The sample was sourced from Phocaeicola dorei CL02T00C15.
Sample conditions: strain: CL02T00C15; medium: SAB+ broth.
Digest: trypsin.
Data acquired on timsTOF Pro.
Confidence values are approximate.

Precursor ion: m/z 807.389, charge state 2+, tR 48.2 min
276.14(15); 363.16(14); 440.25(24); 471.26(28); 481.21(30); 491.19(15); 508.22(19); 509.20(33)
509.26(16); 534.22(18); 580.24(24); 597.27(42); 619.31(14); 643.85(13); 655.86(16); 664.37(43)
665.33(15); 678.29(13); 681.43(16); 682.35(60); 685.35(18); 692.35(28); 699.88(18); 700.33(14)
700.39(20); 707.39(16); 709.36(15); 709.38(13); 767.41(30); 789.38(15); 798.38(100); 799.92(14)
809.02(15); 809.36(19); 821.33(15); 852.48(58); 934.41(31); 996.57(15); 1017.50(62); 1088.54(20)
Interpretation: QFSYAPLDTVMEGR
Probability: 90%
Alternative assignments: nothing close
Mods: none
Elemental formula: C71H108N18O23S
Monoisotopic mass: 1612.7555 Da
Bonds covered: 5 of 13
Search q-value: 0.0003
Protein match: Pantothenate synthetase (panC, A0AAE4LQM5)
Identified fragments: b2 (276.14), b3 (363.16), b4-H2O (508.22), b4-NH3 (509.20), y9²⁺ (509.26), b5-NH3 (580.24), b5 (597.27), y6 (692.35), b7-H2O (789.38), p-H2O²⁺ (798.38), y9 (1017.50), y10 (1088.54)